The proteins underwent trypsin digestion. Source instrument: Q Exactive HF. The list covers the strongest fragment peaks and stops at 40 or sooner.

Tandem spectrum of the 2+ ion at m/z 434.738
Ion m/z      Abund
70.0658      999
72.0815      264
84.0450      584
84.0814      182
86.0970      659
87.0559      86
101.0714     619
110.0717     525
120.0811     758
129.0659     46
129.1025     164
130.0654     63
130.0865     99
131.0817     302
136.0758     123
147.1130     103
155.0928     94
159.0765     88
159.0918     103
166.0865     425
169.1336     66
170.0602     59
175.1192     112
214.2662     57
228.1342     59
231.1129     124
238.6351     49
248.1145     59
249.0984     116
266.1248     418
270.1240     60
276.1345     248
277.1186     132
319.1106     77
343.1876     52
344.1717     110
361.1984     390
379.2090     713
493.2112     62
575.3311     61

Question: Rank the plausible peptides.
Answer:
  HQLPVQF (almost certain)

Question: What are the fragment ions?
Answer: immonium P (70.07); immonium V (72.08); immonium Q-NH3 (84.05); immonium L/I (86.10); immonium Q (101.07); immonium H (110.07); immonium F (120.08); y1 (166.09); internal VQ (228.13); b4++ (238.64); b2-H2O (248.11); b2-NH3 (249.10); b2 (266.12); y2-H2O (276.13); y2-NH3 (277.12); b3-H2O (361.20); b3 (379.21); b5 (575.33)

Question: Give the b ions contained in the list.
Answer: b2, b3, b4 and b5.

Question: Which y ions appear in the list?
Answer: y1.

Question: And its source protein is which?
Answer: RNA-binding transcriptional accessory protein (AS572_13410, A0AAP7YS78), residues 395 to 401 (other genes whose proteins hold it: 16).

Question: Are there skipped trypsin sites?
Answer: Count: 0.